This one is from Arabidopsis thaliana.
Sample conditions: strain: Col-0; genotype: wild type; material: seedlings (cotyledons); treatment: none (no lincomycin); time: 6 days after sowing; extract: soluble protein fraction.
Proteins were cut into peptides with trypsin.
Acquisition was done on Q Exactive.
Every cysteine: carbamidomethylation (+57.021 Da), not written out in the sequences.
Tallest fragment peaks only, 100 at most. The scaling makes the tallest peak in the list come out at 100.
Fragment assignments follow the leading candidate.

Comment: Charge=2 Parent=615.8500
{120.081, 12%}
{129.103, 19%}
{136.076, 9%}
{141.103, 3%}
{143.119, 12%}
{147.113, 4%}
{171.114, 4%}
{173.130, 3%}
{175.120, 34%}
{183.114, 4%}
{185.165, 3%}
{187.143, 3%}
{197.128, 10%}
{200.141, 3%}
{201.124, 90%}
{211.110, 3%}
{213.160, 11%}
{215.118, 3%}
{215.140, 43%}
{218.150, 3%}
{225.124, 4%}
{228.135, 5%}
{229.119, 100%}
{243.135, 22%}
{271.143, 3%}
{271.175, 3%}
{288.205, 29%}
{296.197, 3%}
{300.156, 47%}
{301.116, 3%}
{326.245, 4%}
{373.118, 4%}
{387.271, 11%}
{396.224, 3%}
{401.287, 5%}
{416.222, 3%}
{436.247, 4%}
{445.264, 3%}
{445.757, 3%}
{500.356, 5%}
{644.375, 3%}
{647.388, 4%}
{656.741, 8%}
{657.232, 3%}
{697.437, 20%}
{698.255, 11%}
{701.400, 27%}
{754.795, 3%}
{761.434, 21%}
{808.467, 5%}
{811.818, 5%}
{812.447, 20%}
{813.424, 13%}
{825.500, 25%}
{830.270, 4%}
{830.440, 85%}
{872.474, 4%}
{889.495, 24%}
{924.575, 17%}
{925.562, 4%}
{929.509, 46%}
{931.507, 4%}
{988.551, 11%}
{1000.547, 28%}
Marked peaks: y1 +R at 175.12, y2 +L at 288.21, y3 +V at 387.27, y4 +L at 500.36, y5 +M[+15.9949] at 647.39, y6 +N at 761.43, y7 +Q at 889.50, y8 +V at 988.55, b2 +EL at 243.14, y2-NH3 at 271.18, y6-CH4SO at 697.44, y7-CH4SO at 825.50, y7-NH3 at 872.47, b2-H2O at 225.12, a2 at 215.14, LVL internal at 326.25
Interpretation: ELVQNM[+15.9949]LVLR
ID confidence: almost certain, 99%
Mods: oxidation on M6 | Calculated monoisotopic mass: 1229.6802 Da | Mass error: +4.3 ppm | Explained intensity: 28% | Neutral mass: 1229.685 Da